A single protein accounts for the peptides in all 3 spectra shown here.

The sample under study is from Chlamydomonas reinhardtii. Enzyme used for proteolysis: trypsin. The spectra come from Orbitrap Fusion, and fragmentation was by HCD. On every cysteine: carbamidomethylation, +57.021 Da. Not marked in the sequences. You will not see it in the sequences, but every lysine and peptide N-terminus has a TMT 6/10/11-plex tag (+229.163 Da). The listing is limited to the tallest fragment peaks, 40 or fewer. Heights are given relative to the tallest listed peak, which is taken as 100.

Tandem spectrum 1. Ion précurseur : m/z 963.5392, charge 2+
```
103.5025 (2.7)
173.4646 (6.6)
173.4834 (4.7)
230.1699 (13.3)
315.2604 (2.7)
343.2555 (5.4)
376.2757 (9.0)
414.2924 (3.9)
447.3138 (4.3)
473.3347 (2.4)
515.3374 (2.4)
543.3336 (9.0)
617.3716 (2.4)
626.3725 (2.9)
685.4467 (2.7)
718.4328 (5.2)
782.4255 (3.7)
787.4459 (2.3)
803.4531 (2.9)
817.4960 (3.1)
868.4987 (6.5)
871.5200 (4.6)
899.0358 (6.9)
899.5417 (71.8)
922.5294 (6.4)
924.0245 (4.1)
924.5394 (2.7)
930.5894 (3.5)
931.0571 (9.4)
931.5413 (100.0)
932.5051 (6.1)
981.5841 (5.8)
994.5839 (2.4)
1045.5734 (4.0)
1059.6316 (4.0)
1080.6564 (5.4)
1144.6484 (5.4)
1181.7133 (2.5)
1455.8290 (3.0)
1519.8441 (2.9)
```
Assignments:
376.2757,y1
447.3138,y2
782.4255,y5
994.5839,y7
343.2555,b1
414.2924,b2
543.3336,b3
803.4531,b5
932.5051,b6
1045.5734,b7
1144.6484,b8
718.4328,y5-CH4SO
817.4960,y6-CH4SO
1059.6316,y8-CH4SO
626.3725,b4-CH4SO
868.4987,b6-CH4SO
981.5841,b7-CH4SO
1080.6564,b8-CH4SO
315.2604,a1
515.3374,a3
931.5413,parent-CH4SO++
230.1699,intact tag
Call: LAEM(ox)IELVTSM(ox)AK
How sure: 0.99

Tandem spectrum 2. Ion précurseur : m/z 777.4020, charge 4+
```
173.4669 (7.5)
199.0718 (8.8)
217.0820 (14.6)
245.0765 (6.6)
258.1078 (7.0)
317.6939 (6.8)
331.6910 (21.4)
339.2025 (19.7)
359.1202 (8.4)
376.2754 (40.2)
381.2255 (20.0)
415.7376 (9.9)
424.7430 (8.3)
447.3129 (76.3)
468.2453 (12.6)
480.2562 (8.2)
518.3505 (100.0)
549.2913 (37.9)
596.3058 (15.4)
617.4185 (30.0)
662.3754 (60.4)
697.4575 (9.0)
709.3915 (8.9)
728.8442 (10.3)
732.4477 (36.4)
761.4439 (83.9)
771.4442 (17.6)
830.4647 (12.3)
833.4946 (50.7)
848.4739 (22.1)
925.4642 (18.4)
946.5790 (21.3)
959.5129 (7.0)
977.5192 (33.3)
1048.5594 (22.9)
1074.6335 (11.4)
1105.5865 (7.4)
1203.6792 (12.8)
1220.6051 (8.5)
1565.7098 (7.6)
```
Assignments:
376.2754,y1
447.3129,y2
518.3505,y3
617.4185,y4
732.4477,y5
833.4946,y6
946.5790,y7
1074.6335,y8
1203.6792,y9
771.4442,y12++
549.2913,b3
662.3754,b4
761.4439,b5
848.4739,b6
977.5192,b7
1048.5594,b8
1105.5865,b9
1220.6051,b10
1565.7098,b13
830.4647,b6-H2O
959.5129,b7-H2O
199.0718,int SE-H2O
217.0820,int SE
245.0765,int DE
258.1078,int QE
339.2025,int PLQ
359.1202,int AGDD
468.2453,int PLQE
596.3058,int PLQEQ
709.3915,int PLQEQL
Call: TM(ox)ALVSEAGDDETPLQEQLTDVAAK
How sure: 0.99

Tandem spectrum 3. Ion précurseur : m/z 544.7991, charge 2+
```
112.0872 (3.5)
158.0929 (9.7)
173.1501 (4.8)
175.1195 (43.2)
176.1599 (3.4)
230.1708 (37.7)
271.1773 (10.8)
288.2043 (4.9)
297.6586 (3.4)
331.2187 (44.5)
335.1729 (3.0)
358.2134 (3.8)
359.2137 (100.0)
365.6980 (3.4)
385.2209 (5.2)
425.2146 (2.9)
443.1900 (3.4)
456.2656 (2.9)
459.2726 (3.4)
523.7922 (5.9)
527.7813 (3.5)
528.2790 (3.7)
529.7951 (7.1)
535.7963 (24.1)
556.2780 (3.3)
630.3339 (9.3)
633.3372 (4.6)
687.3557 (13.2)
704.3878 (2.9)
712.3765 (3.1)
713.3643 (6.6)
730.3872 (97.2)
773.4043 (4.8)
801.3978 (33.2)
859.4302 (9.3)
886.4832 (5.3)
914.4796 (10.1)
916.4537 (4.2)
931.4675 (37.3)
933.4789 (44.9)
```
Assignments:
175.1195,y1
288.2043,y2
459.2726,y4
633.3372,y6
730.3872,y7
365.6980,y7++
359.2137,b1
456.2656,b2
630.3339,b4
687.3557,b5
801.3978,b6
914.4796,b7
158.0929,y1-NH3
271.1773,y2-NH3
385.2209,y3-NH3
712.3765,y7-H2O
713.3643,y7-NH3
331.2187,a1
773.4043,a6
886.4832,a7
535.7963,parent-H2O++
443.1900,int PSSGN
556.2780,int PSSGNL
112.0872,imm(R-NH3)
230.1708,intact tag
Call: EPSSGNLR
How sure: 0.99

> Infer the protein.
Calcium-transporting ATPase (CHLRE_02g145100v5, A0A2K3E3U6).

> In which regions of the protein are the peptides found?
TMALVSEAGDDETPLQEQLTDVAAK (259-283), EPSSGNLR (489-496), LAEMIELVTSMAK (528-540).

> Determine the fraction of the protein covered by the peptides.
Covered: 46 of 1184 residues = 4%.